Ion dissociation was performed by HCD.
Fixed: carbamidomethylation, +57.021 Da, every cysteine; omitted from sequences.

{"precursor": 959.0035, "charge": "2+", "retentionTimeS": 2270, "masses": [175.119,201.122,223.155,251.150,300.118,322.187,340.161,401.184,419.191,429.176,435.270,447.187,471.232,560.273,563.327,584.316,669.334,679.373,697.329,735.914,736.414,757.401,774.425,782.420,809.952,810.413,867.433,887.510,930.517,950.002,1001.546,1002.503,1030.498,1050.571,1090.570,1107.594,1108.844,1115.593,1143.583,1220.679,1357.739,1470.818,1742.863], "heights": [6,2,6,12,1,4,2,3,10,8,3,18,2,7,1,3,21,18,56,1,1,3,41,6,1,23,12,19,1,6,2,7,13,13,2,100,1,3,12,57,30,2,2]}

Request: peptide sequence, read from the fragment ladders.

Precursor (2+) at m/z 959.0035: neutral mass 1915.992 Da.

Series: y; read from: C-terminus; start: water plus a proton (19.018):
y1 175.119: +156.101 = R
y2 322.187: +147.068 = F
y3 435.270: +113.083 = L/I
y4 563.327: +128.057 = Q
y6 774.425: +211.098 = maybe N + P; order not shown
y7 887.510: +113.085 = L/I
y8 1050.571: +163.061 = Y
y9 1107.594: +57.023 = G
y10 1220.679: +113.085 = L/I
y11 1357.739: +137.060 = H
y12 1470.818: +113.079 = L/I
Delta (MH+ - last y): 446.18 = an open gap

b series read N-terminus first; origin at a proton (1.007):
b? 300.118: +299.111 = an open gap
b? 447.187: +147.069 = F
b? 560.273: +113.086 = L/I
b? 697.329: +137.056 = H
b? 810.413: +113.084 = L/I
b? 867.433: +57.020 = G
b? 1030.498: +163.065 = Y
b? 1143.583: +113.085 = L/I

Result: (299.111 Da)FLHLGYL(211.098 Da)QLFR, incomplete where a mass is shown. Leu and Ile weigh the same, so both are written L.

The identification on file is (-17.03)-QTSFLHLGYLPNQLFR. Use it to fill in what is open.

(-17.03)-QTS weighs 299.112, for the gap of 299.111.
PN weighs 211.096, for the gap of 211.098.
The peptide's calculated mass is 1915.994 Da.

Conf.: 99%
Fragment assignments: 1107.594: y9, 1220.679: y10, 697.329: b6, 774.425: y6, 1357.739: y11, 810.413: b7, 669.334: b12-17^2, 887.510: y7, 679.373: y11^2, 447.187: b4, 1030.498: b9, 1050.571: y8, 867.433: b8, 1143.583: b10, 251.150: internal LH, 419.191: a4, 429.176: b4-18, 1002.503: a9, 560.273: b5, 782.420: a7, 175.119: y1, 223.155: internal LH-28, 950.002: precursor-18^2, 322.187: y2, 757.401: y6-17, 1115.593: a10, 435.270: y3, 340.161: internal PNQ, 1470.818: y12, 1090.570: y9-17, 471.232: internal HLGY, 736.414: y12^2 isotope, 563.327: y4, 300.118: b3, 735.914: y12^2